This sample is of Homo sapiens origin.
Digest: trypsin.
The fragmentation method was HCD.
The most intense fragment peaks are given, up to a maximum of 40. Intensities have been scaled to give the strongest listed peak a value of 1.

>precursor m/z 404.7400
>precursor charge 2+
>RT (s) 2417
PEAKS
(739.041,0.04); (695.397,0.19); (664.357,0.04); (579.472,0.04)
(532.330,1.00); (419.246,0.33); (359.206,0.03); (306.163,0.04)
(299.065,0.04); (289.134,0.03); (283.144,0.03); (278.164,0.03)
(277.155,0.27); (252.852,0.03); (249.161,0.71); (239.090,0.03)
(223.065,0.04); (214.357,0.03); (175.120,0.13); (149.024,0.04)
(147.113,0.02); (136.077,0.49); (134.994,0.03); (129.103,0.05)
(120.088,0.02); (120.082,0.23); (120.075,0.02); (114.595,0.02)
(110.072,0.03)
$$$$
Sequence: LYIIMR (confidence 75%); LYLLMR (confidence 15%)
The I/L forms fit the peaks equally well.
Measured neutral mass: 807.465 Da
Annotation, taking the likeliest candidate:
  175.120 y1
  306.163 y2
  419.246 y3
  532.330 y4
  695.397 y5
  277.155 b2
  289.134 y2-NH3
  249.161 a2
  136.077 immonium Y